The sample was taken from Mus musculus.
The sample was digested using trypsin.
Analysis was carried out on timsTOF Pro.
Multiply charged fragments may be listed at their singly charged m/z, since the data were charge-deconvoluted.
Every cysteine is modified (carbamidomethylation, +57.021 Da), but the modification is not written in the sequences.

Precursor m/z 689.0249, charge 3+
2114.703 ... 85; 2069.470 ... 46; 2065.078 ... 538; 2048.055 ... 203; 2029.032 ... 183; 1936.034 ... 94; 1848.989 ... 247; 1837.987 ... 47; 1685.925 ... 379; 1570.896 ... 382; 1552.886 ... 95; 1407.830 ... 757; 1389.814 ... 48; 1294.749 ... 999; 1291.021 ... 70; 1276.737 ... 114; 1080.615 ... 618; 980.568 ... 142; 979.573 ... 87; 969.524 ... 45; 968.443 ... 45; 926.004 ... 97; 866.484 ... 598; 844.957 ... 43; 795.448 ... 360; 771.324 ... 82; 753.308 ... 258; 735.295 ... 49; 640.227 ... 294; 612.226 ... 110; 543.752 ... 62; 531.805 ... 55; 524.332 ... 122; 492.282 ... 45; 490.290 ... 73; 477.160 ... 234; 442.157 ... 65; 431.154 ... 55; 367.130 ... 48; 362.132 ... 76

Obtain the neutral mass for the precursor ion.
2064.053 Da, which is the difference m/z − 1.00728 multiplied by 3.

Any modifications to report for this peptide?
Yes. Modification(s): hydroxyisobutyrylation on K7.

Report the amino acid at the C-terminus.
Arginine, symbol R.

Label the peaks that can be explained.
y4 at 524.332, y7 +GDV at 795.448, y8 +A at 866.484, y9 +L at 979.573, y9(2+) at 490.290, y10 +T at 1080.615, y11 +K[hydroxyisobutyryl] at 1294.749, y12 +L at 1407.830, y13 +Y at 1570.896, y14 +D at 1685.925, y15 +Y at 1848.989, y16 +S at 1936.034, b6 at 771.324, b8(2+) +K[hydroxyisobutyryl]T at 543.752, y10-H2O(2+) at 531.805, y11-H2O at 1276.737, y12-H2O at 1389.814, y13-H2O at 1552.886, b3-H2O at 362.132, b4-H2O at 477.160, b5-H2O at 640.227, b6-H2O at 753.308

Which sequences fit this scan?
ESYDYLK[hydroxyisobutyryl]TLAGDVHIVR
Est. probability: 90%

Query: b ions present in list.
b6 and b8.

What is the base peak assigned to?
The ion y11 gives the peak at m/z 1294.749; it corresponds to the last 11 residues (KTLAGDVHIVR), charge 1+.

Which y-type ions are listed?
y4, y7, y8, y9, y10, y11, y12, y13, y14, y15 and y16.